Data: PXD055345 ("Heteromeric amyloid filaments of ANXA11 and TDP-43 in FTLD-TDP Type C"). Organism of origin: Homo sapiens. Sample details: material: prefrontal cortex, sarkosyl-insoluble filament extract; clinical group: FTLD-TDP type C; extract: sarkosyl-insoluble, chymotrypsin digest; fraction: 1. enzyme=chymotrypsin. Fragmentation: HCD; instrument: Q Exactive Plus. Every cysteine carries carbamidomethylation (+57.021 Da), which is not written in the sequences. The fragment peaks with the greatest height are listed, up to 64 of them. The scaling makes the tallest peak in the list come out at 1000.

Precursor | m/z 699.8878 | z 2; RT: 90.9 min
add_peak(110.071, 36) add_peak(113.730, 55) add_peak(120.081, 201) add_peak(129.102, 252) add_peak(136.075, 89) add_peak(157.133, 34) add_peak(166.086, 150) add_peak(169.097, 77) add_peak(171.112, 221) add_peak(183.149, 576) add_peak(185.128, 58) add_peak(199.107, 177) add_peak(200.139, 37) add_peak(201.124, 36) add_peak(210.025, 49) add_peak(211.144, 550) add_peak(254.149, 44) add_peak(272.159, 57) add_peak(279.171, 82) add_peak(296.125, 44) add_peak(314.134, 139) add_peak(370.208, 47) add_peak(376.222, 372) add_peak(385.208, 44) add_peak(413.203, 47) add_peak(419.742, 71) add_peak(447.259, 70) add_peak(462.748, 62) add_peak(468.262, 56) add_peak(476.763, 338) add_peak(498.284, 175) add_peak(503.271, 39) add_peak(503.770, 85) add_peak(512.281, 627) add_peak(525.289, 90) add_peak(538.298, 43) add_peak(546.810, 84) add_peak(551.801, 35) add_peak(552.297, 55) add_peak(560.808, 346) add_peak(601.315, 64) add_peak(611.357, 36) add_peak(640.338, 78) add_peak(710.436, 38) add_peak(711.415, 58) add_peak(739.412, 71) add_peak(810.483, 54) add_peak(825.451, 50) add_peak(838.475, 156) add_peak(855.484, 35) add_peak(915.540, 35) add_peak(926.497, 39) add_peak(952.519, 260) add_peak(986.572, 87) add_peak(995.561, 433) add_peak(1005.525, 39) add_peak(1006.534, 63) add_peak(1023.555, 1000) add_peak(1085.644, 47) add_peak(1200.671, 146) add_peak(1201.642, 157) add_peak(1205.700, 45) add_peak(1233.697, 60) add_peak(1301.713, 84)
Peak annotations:
b10+	1023.555
b10++	512.281
internal-PI-CO	183.149
internal-PI	211.144
a10+	995.561
y3+	376.222
b11++	560.808
b9++	476.763
b9+	952.519
a2+	171.112
imm F	120.081
b2+	199.107
b8+	838.475
y1+	166.086
y11+	1200.671
b3+	314.134
y9+	986.572
b10-NH3++	503.770
y12+	1301.713
y2+	279.171
b6+	640.338
internal-AP	169.097
b8++	419.742
b7+	739.412
y4+	447.259
b10-NH3+	1006.534
b12+	1233.697
a7+	711.415
b11-NH3++	552.297
a8+	810.483
y10+	1085.644
b7++	370.208
b4+	413.203
a12+	1205.700
b3-H2O+	296.125
a4+	385.208
b11-H2O++	551.801
y8+	915.540
First choice: PTDVARVVNAPIF
Estimated confidence: 99%
Molecular formula: C64H103N17O18
Share of listed intensity explained: 80%
Backbone bonds with an ion: 12 of 12
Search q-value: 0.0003
Residues the ladder does not order: none